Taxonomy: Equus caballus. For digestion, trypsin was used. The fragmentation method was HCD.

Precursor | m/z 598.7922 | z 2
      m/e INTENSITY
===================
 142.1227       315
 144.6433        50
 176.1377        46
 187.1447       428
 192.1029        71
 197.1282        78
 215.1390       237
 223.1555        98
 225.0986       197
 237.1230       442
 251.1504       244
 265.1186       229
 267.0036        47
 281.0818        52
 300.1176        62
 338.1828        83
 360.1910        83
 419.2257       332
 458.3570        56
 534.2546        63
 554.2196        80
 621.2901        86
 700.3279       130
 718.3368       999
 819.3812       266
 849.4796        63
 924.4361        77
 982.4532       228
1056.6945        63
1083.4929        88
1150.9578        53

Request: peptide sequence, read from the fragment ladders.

The precursor, m/z 598.7922 with charge state 2+, has neutral mass 1195.570 Da.

The y ions, taken from the C-terminus, build up from water plus a proton (19.018):
y? 419.2257: +400.2079 = an unassigned stretch
y? 534.2546: +115.0289 = D
y? 621.2901: +87.0355 = S
y? 718.3368: +97.0467 = P
y? 819.3812: +101.0444 = T
y? 982.4532: +163.0720 = Y
y? 1083.4929: +101.0397 = T
Final y -> MH+: 113.08 = L/I

Combined: LTYTPSD<400.2079>. These steps give only the mass of each gap. I and L are not distinguished.

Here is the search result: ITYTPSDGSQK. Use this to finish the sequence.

400.2079 Da is GSQK, whose residues add up to 400.207.
Total: 1195.572 Da calculated, 1195.570 Da from the precursor.

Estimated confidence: 0.99
Fragment assignments:
718.3368  y7
237.1230  int. TY-CO
187.1447  a2
419.2257  y4
819.3812  y8
215.1390  b2
265.1186  int. TY
982.4532  y9
700.3279  y7-H2O
1083.4929  y10
621.2901  y6
360.1910  b3-H2O
197.1282  b2-H2O
534.2546  y5
300.1176  int. PSD